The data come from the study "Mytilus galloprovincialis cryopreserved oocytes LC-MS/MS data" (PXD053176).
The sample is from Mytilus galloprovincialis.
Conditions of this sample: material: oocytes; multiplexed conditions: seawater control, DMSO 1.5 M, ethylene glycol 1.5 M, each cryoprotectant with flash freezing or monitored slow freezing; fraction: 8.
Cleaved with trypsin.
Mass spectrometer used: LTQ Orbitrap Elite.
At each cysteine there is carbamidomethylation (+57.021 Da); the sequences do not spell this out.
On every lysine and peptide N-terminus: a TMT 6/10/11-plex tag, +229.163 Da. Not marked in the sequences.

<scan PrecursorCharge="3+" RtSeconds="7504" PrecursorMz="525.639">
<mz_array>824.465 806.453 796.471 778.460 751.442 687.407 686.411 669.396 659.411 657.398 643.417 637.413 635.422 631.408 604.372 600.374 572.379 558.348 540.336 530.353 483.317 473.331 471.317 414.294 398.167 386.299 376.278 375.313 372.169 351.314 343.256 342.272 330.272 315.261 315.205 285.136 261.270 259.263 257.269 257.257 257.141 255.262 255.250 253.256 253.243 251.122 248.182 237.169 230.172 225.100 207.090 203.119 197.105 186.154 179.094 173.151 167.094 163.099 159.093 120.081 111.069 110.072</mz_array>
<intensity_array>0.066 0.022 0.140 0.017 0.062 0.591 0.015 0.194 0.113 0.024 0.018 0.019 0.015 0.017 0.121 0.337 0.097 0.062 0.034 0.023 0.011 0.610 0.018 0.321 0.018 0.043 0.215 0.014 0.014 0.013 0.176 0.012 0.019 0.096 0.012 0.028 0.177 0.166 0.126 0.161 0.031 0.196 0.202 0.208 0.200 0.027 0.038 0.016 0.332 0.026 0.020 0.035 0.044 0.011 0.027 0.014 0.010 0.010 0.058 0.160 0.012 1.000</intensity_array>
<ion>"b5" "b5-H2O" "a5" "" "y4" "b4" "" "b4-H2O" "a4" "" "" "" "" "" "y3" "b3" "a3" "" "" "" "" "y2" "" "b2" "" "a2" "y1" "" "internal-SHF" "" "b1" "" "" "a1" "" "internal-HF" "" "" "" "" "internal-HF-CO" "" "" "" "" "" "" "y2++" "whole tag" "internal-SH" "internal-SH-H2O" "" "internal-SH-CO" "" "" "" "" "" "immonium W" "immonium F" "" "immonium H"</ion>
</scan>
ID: IAWSHFMPK 99%
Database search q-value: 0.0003
Precursor neutral mass: 1573.895 Da
Residues the ladder does not order: none